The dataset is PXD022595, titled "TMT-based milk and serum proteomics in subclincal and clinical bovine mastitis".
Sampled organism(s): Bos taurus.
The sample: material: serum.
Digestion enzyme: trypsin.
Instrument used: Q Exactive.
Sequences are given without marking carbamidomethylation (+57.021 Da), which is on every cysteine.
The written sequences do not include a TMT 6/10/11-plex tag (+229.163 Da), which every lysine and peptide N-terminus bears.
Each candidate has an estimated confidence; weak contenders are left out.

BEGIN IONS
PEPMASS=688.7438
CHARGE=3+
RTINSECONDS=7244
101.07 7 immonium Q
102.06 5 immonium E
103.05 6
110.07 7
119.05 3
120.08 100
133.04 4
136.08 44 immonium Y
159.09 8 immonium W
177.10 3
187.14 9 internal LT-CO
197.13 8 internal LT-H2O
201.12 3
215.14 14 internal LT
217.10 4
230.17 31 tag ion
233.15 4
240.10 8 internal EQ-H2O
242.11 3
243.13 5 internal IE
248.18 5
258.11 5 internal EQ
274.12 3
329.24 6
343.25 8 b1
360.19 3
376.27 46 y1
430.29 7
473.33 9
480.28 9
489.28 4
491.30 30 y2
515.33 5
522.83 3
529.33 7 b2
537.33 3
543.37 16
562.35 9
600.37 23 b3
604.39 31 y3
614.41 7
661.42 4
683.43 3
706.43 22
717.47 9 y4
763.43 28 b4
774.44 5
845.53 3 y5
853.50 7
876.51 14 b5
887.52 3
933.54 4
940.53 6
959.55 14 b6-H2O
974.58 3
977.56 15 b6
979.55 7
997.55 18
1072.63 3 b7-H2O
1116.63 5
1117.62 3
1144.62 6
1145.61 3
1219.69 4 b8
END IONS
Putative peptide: LWAYLTIEQLLDK (prob. 99%)
Calculated monoisotopic mass: 2063.2073 Da
Bond coverage: 11 of 12
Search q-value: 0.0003
Protein: Inter-alpha-trypsin inhibitor heavy chain H3 (ITIH3, P56652)
Residues: 557-569
Organism: Bos taurus
Measured neutral mass: 2063.210 Da
Order not fixed by the main ion series: I7-E8